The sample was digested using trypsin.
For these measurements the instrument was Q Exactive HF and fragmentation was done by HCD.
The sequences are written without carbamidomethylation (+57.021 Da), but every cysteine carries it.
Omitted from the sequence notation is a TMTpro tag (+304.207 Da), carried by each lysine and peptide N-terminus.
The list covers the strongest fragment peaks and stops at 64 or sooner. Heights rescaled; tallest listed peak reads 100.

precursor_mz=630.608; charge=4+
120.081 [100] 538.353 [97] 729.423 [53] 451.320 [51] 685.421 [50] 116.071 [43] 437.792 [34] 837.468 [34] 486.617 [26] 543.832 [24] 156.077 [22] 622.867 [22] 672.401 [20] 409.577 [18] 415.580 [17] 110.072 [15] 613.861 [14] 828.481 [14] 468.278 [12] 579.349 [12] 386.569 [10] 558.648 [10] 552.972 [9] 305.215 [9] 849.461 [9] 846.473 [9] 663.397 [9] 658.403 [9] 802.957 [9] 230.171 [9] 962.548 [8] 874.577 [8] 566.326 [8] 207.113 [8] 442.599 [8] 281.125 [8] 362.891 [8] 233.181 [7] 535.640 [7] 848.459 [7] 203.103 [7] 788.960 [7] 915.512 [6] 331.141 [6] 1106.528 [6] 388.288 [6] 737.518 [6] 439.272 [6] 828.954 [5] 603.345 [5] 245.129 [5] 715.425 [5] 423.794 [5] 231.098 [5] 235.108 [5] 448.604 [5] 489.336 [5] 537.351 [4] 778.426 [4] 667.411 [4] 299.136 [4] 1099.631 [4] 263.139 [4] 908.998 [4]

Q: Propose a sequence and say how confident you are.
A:
1. KHPDASVNFSE(+14.02)FSK (prob. 90%)

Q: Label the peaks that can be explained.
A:
- 110.072: imm(H)
- 120.081: imm(F)
- 203.103: int. SE(+14.02)-CO
- 207.113: int. FS-CO
- 231.098: int. SE(+14.02)
- 235.108: int. FS
- 305.215: whole tag
- 362.891: b4^3
- 386.569: b5^3
- 415.580: b6^3
- 437.792: b2^2
- 448.604: b7^3
- 451.320: y1
- 486.617: b8^3
- 535.640: b9^3
- 538.353: y2
- 543.832: b4^2
- 579.349: b5^2
- 613.861: b6-H2O^2
- 622.867: b6^2
- 663.397: b7-H2O^2
- 667.411: y3-H2O
- 672.401: b7^2
- 685.421: y3
- 729.423: b8^2
- 737.518: b1
- 802.957: b9^2
- 828.481: y4
- 837.468: b10-H2O^2
- 846.473: b10^2
- 874.577: b2
- 908.998: b11-H2O^2
- 915.512: y5

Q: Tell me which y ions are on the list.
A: y1, y2, y3, y4 and y5.

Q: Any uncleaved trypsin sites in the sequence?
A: The peptide has 1, after K1.

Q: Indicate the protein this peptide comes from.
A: High mobility group protein B1 (HMGB1, P09429), residues 30 to 43.